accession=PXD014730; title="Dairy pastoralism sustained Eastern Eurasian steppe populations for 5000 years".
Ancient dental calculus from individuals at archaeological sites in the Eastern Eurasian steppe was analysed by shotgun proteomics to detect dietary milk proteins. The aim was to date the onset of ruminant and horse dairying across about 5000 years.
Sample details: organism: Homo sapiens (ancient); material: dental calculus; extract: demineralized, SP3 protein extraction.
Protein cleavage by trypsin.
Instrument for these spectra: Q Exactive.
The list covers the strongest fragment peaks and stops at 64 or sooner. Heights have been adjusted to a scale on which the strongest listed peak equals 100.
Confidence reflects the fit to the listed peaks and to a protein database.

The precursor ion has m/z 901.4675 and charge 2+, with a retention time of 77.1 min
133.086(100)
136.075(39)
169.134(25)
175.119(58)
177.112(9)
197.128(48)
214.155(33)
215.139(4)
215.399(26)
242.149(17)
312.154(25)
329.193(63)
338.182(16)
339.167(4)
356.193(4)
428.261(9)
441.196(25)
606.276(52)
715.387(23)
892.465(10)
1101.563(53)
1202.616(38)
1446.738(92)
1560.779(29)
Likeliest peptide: QINPFTGTEVWTVPGR, confident
Modifications: none
Molecular formula: C82H124N22O24
Explained intensity: 65%
Bond coverage: 8 of 15
Marked peaks: int(VP-CO) = 169.134, y1 = 175.119, int(VP) = 197.128, a2 = 214.155, b2 = 242.149, y3 = 329.193, b3-H2O = 338.182, b3-NH3 = 339.167, b3 = 356.193, y4 = 428.261, y6 = 715.387, precursor-H2O²⁺ = 892.465, y10 = 1101.563, y11 = 1202.616, y13 = 1446.738, y14 = 1560.779